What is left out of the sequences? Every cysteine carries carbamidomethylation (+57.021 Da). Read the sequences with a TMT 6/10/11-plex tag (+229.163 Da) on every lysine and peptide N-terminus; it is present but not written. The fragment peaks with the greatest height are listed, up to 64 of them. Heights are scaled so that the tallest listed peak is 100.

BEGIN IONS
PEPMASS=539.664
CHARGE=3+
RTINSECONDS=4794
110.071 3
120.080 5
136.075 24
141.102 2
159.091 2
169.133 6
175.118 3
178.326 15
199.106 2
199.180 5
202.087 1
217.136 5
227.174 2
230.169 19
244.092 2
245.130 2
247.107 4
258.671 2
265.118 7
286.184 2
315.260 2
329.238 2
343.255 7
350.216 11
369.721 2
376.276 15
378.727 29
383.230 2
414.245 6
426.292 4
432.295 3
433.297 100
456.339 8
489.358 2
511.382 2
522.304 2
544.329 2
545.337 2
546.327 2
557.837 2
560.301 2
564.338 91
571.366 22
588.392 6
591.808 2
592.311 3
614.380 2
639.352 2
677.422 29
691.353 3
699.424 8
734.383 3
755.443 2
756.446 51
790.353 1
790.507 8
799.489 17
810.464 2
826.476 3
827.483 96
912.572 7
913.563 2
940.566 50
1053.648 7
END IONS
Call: LLDQGALLMGK
Estimated confidence: confident
Molecular formula: C67[13C]8H131N15[15N]2O19S
Monoisotopic mass: 1615.9737 Da
Share of listed intensity explained: 76%
Source protein: Glutamyl-tRNA(Gln) amidotransferase subunit A, mitochondrial (QRSL1, Q9H0R6)
Taxon: Homo sapiens
Neutral mass: 1615.970 Da
Fragment matches: 433.297 (y2), 827.483 (b6), 564.338 (y3), 756.446 (b5), 940.566 (b7), 677.422 (y4), 571.366 (b3), 230.169 (whole tag), 799.489 (a6), 376.276 (y1), 456.339 (b2), 699.424 (b4), 790.507 (y5), 343.255 (b1), 912.572 (a7), 1053.648 (b8), 217.136 (internal LM-28), 199.180 (internal LL-28), 315.260 (a1), 810.464 (b6-17), 244.092 (internal DQ), 546.327 (y3-18), 245.130 (internal LM), 227.174 (internal LL)

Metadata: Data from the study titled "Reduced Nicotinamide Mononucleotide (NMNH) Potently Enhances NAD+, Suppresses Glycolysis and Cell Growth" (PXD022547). Species sampled: Homo sapiens. Experimental condition: material: cultured cells. Cleaved with trypsin. Precursors were fragmented using HCD; instrument: Orbitrap Fusion Lumos.